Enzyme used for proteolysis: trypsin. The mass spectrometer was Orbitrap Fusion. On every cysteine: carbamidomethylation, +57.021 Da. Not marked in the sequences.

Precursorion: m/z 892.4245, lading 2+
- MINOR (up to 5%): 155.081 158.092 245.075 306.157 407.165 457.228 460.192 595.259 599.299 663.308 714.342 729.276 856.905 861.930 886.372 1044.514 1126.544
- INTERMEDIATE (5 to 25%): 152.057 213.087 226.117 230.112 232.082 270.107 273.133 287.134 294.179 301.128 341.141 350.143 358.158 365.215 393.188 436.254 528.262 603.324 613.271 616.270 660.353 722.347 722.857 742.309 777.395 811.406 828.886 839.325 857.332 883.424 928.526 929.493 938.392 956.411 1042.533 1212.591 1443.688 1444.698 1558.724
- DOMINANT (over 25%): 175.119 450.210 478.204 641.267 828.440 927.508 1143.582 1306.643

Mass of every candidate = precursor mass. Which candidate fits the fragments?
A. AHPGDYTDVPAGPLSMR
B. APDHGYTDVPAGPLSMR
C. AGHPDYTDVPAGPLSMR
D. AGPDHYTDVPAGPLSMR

D; AGPDHYTDVPAGPLSMR. Matched b and y ion counts: 16 for A, 16 for B, 16 for C and 21 for D.

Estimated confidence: almost certain, 99%
Fragment assignments: 828.440 (y8), 1143.582 (y11), 927.508 (y9), 1306.643 (y12), 478.204 (b5), 641.267 (b6), 450.210 (a5), 175.119 (y1), 956.411 (b9), 1042.533 (y10), 857.332 (b8), 613.271 (a6), 883.424 (prec-H2O++), 436.254 (int. PAGPL), 660.353 (y6), 301.128 (int. HY), 213.087 (int. PD), 1444.698 (y13 iso1), 811.406 (y8-NH3), 273.133 (int. HY-CO), 1443.688 (y13), 350.143 (int. PDH), 226.117 (b3), 742.309 (b7), 938.392 (b9-H2O), 270.107 (int. GPD), 603.324 (y5), 722.347 (y13++), 393.188 (y3), 1558.724 (y14), 839.325 (b8-H2O), 341.141 (b4), 856.905 (y16++), 158.092 (y1-NH3), 155.081 (int. GP), 460.192 (b5-H2O), 407.165 (int. GPDH), 1126.544 (y11-NH3), 306.157 (y2)